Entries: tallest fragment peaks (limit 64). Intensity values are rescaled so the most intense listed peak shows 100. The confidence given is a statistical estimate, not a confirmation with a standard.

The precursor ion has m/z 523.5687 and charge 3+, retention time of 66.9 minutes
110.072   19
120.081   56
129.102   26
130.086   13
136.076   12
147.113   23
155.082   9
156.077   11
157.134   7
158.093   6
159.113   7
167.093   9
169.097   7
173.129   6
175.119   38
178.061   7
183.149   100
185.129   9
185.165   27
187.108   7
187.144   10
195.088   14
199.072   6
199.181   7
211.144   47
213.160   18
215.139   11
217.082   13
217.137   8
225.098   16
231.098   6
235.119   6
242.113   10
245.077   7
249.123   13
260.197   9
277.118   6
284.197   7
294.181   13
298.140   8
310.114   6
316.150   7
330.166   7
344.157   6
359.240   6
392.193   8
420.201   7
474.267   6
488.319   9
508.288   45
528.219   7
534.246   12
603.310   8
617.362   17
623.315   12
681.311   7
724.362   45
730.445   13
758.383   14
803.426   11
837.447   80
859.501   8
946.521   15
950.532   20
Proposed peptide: SHSSFINDFNMNR
Reliability: 90%
Lower-ranked matches: nothing close
Modifications: none
Theoretical neutral mass: 1567.6838 Da
Precursor error: +0.3 ppm
Protein: Ribonuclease 3 (rnc, Q931T1)
Neutral mass: 1567.684 Da
Order taken from the database: S1-H2, S3-I6, N7-D8, M11-N12
Explained peaks: 110.07 immonium H | 120.08 immonium F | 158.09 y1-17 | 175.12 y1 | 225.10 b2 | 330.17 b6^2 | 420.20 y3 | 528.22 b5-18 | 534.25 y4 | 681.31 y5

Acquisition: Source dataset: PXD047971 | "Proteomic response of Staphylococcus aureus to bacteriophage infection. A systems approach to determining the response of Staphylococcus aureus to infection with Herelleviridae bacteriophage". The origin of the sample is Staphylococcus aureus. Sample details: strain: SA191REV (sequence type 239); material: cells; medium: LB. Proteolysis was carried out with trypsin. Mass spectrometer used: Q Exactive HF.